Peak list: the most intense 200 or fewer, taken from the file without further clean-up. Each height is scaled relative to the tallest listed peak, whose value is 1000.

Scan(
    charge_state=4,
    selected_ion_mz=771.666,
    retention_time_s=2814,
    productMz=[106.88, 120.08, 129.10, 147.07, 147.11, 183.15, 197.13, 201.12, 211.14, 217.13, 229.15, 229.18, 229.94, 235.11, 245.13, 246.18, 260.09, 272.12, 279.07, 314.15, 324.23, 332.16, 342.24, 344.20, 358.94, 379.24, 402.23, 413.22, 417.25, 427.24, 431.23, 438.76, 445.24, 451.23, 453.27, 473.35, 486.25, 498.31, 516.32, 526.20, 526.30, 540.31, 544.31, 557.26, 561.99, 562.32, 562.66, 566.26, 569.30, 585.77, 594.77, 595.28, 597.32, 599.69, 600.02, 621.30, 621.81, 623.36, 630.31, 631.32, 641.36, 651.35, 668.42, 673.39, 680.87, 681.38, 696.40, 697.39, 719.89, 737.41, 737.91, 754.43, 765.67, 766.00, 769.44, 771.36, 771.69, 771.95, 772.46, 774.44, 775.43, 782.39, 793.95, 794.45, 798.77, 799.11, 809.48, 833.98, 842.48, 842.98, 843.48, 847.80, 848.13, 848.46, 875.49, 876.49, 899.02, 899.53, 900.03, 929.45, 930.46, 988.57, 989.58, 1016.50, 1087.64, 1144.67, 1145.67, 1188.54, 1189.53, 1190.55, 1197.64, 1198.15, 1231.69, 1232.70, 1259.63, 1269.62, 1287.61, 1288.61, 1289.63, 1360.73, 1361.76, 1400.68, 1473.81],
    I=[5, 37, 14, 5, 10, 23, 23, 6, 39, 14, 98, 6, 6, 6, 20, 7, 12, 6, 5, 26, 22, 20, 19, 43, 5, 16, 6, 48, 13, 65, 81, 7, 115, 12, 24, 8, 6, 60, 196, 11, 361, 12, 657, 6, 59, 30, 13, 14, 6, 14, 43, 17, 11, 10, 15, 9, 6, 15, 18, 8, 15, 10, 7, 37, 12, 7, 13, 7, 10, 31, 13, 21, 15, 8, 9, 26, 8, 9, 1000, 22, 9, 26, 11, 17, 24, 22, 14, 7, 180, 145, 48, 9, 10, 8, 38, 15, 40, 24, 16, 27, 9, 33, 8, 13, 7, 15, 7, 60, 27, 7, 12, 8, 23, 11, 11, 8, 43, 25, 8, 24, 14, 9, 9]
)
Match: LGIHTEMFSDGVLPLIESGVITGEDKVVK
Probability correct: 99%
Modifications: none; Calculated mass: 3082.6260 Da; Backbone bonds with an ion: 20 of 28; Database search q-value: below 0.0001; Species: Cellulophaga lytica
Explained peaks: y1 at 147.11, y2 at 246.18, y4 at 473.35, y7 at 774.44, y8 at 875.49, y9 at 988.57, y10 at 1087.64, y10²⁺ at 544.31, y11 at 1144.67, y12 at 1231.69, y13 at 1360.73, y13²⁺ at 680.87, y14 at 1473.81, y14²⁺ at 737.41, y15²⁺ at 793.95, y16²⁺ at 842.48, y16³⁺ at 561.99, y17²⁺ at 899.02, y17³⁺ at 599.69, b6 at 651.35, b7 at 782.39, b8 at 929.45, b9 at 1016.50, b10²⁺ at 566.26, b11 at 1188.54, b11²⁺ at 594.77, b12 at 1287.61, b13 at 1400.68, y1-H2O at 129.10, y2-NH3 at 229.15, y16-NH3²⁺ at 833.98, b10-H2O²⁺ at 557.26, b11-H2O²⁺ at 585.77, a6 at 623.36, int(LP-CO) at 183.15, int(LP) at 211.14, int(FS) at 235.11, int(SDG) at 260.09, int(LPL) at 324.23, int(PLIE) at 453.27, int(PLIES) at 540.31, int(PLIESG) at 597.32, immonium F at 120.08, y16³⁺ 13C at 562.32, y16³⁺ 13C2 at 562.66, b11²⁺ 13C at 595.28, y17³⁺ 13C at 600.02, y13²⁺ 13C at 681.38, y14²⁺ 13C at 737.91, y15²⁺ 13C at 794.45, y16²⁺ 13C at 842.98, y16²⁺ 13C2 at 843.48, y8 13C at 876.49, y17²⁺ 13C at 899.53, y17²⁺ 13C2 at 900.03, b8 13C at 930.46, y9 13C at 989.58, y11 13C at 1145.67, b11 13C at 1189.53, y12 13C at 1232.70, b12 13C at 1288.61

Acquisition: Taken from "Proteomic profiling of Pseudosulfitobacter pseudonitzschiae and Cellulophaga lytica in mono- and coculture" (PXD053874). Organisms in this study: Cellulophaga lytica and Pseudosulfitobacter pseudonitzschiae. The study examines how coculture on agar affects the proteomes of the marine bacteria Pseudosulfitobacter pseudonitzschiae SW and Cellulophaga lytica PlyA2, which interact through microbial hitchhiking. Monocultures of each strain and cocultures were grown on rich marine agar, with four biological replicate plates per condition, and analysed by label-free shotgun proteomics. Conditions of this sample: material: cells from agar colonies; medium: RMAR agar (1.2% agar). The proteins had been digested by trypsin. Recorded with HCD fragmentation (instrument: Orbitrap Exploris 480).